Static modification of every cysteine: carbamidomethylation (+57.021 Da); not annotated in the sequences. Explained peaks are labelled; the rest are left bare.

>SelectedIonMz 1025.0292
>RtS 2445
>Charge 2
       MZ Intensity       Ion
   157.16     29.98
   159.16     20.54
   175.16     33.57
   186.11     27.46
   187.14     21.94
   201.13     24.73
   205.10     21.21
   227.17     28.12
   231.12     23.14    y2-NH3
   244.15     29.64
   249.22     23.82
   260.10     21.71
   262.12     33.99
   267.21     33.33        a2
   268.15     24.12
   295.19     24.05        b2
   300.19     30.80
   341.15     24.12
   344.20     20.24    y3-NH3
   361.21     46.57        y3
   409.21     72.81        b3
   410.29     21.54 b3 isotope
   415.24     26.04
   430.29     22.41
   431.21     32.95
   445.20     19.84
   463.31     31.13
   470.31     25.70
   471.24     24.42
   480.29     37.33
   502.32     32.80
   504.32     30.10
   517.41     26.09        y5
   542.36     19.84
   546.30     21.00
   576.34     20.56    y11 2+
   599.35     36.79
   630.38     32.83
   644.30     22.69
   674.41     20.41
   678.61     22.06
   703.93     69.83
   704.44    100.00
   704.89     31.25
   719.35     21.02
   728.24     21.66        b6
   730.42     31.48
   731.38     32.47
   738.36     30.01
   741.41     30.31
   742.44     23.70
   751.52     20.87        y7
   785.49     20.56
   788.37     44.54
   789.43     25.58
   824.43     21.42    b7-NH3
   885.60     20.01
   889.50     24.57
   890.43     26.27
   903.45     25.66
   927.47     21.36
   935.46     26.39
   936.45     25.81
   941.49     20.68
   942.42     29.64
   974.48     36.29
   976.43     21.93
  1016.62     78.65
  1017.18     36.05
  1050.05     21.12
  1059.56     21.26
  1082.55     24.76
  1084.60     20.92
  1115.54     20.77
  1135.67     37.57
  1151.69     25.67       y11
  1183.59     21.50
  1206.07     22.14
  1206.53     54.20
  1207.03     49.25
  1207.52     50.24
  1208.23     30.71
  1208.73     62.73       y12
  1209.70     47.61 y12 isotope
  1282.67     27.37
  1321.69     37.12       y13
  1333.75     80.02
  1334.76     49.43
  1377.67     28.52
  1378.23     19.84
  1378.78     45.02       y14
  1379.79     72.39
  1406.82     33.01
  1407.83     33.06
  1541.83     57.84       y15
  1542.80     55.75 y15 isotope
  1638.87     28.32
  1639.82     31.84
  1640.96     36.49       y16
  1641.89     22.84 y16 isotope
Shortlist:
1) FFNVYGLGQSNAYAGVITK	almost certain, 99%
Modifications: none
Elemental formula: C96H141N23O27
Theoretical neutral mass: 2048.0367 Da
Intensity explained: 23%
Organism: Nitrosopumilus maritimus

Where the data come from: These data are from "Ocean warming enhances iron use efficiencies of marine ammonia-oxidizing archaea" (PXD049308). Biological source: Nitrosopumilus maritimus SCM1. Proteolysis was carried out with trypsin. What were the spectra measured on? Orbitrap Fusion. Low-resolution MS/MS; allow 0.5 m/z on fragment masses.